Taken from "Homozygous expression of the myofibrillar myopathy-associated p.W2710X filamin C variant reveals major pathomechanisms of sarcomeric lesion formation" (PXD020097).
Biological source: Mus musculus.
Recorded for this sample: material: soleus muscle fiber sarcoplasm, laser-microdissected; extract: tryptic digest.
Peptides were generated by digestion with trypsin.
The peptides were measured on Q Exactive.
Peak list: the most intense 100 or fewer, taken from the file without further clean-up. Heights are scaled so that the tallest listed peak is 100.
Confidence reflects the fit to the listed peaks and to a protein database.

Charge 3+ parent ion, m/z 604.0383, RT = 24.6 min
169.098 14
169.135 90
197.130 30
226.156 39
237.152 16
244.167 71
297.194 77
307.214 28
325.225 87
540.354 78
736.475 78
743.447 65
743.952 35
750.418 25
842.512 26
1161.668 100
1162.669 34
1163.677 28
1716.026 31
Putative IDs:
1. KPVPVKPAQEPVPAKPK 0.90
PTMs: none; Molecular formula: C85H144N22O21; Theoretical neutral mass: 1809.0876 Da; Precursor error: +3.0 ppm; Explained intensity: 90%; Bonds covered: 6 of 16; Protein match: Titin (Ttn, A2ASS6); Residues: 10665-10681; Observed mass: 1809.093 Da; Stretches of unproven order: K1-P2, P4-K6, P7-E10, P11-V12, P13-K15, P16-K17
Labelled peaks:
mz,ion
1161.668,y11
169.135,int PV-CO
325.225,b3
540.354,y5
736.475,y7
297.194,int KPA
244.167,y2
743.447,y14++
226.156,b2
743.952,y14++ isotope
1162.669,y11 isotope
197.130,int PV
1163.677,y11 2nd isotope
307.214,b3-H2O
169.098,int PA